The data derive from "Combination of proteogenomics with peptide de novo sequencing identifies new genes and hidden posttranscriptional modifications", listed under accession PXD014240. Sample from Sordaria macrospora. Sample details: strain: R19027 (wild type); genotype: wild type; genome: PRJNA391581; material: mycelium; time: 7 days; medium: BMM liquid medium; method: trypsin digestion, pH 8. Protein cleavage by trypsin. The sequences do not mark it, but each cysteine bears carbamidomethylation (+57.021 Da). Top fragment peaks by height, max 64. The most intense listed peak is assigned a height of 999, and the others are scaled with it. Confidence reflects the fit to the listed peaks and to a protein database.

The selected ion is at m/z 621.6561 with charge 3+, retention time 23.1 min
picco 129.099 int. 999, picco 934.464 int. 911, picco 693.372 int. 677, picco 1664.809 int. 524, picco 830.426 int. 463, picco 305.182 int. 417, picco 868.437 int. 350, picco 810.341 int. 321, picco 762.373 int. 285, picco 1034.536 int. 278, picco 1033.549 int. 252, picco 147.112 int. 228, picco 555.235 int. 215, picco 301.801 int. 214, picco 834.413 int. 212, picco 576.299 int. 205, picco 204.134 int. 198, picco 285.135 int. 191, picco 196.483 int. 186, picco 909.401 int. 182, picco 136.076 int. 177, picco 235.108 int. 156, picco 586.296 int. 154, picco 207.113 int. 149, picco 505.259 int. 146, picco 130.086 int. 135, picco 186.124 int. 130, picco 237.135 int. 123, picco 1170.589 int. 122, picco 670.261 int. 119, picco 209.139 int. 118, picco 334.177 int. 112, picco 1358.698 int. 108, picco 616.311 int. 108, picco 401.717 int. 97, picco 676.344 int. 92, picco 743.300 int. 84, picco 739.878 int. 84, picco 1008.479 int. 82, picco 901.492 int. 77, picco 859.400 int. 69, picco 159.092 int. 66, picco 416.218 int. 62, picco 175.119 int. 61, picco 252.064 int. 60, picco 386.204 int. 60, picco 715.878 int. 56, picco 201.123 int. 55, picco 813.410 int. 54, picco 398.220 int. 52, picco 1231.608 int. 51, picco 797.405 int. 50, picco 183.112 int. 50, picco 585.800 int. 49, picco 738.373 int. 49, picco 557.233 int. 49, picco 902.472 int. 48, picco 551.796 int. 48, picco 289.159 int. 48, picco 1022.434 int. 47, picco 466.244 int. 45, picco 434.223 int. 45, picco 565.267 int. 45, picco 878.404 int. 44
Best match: KAADVAHHVTAWAAETGK
Chance of being right: 99%
Runners-up: none close
Modified residues: none
Chemical formula: C82H127N25O25
Precursor error: +1.6 ppm
Explained intensity: 43%
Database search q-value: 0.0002
Specificity: one end was not made by the enzyme
Stretches of unproven order: K1-D4, V5-H7, T10-A11
Identified fragments: 130.086 -> y(1)-NH3; 147.112 -> y(1); 159.092 -> imm(W); 183.112 -> b(2)-NH3; 186.124 -> y(2)-H2O; 201.123 -> int. VT; 204.134 -> y(2); 209.139 -> int. HV-CO; 237.135 -> int. HV; 305.182 -> y(3); 386.204 -> b(4); 416.218 -> y(4)-H2O; 434.223 -> y(4); 505.259 -> y(5); 576.299 -> y(6); 585.800 -> y(11)^2; 676.344 -> b(7)-NH3; 693.372 -> b(7); 762.373 -> y(7); 830.426 -> b(8); 934.464 -> y(9); 1170.589 -> y(11); 1358.698 -> b(13)